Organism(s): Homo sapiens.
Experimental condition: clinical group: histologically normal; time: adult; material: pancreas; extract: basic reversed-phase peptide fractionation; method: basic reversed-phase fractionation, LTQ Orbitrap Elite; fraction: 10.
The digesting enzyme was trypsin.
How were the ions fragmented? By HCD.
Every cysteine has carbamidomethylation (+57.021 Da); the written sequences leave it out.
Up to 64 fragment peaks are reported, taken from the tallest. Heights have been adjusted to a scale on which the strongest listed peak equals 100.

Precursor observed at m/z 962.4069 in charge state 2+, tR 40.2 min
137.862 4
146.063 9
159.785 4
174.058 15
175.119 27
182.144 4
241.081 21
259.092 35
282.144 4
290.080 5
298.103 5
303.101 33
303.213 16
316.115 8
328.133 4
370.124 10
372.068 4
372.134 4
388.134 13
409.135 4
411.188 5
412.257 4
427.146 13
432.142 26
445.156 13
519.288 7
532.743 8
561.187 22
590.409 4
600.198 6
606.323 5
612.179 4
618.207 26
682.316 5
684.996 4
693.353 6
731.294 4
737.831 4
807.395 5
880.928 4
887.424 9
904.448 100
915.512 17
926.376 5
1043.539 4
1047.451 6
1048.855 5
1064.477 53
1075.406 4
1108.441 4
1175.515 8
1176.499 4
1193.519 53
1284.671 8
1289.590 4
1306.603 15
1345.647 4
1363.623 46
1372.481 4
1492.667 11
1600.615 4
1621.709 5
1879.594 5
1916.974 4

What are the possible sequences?
[Acetyl]-MEEEGLECPNSSSEKR (99%)

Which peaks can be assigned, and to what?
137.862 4 none
146.063 9 a1
159.785 4 none
174.058 15 b1
175.119 27 y1
182.144 4 none
241.081 21 int EE-H2O
259.092 35 int EE
282.144 4 none
290.080 5 int EC
298.103 5 int EEG-H2O
303.101 33 b2
303.213 16 y2
316.115 8 int EEG
328.133 4 none
370.124 10 int EEE-H2O
372.068 4 none
372.134 4 int CPN
388.134 13 int EEE
409.135 4 none
411.188 5 none
412.257 4 none
427.146 13 none
432.142 26 b3
445.156 13 int EEEG
519.288 7 y4
532.743 8 y9²⁺
561.187 22 b4
590.409 4 none
600.198 6 b5-H2O
606.323 5 y5
612.179 4 none
618.207 26 b5
682.316 5 y12²⁺
684.996 4 none
693.353 6 y6
731.294 4 b6
737.831 4 y13-H2O²⁺
807.395 5 y7
880.928 4 none
887.424 9 y8-NH3
904.448 100 y8
915.512 17 none
926.376 5 none
1043.539 4 none
1047.451 6 y9-NH3
1048.855 5 none
1064.477 53 y9
1075.406 4 none
1108.441 4 none
1175.515 8 y10-H2O
1176.499 4 y10-NH3
1193.519 53 y10
1284.671 8 none
1289.590 4 none
1306.603 15 y11
1345.647 4 none
1363.623 46 y12
1372.481 4 none
1492.667 11 y13
1600.615 4 none
1621.709 5 y14
1879.594 5 none
1916.974 4 none

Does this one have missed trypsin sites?
1 (after K15).

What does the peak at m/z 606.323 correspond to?
m/z 606.323 is due to y5, that is, the last 5 residues (SSEKR), charge 1+.

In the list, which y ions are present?
y1, y2, y4, y5, y6, y7, y8, y9, y10, y11, y12, y13 and y14.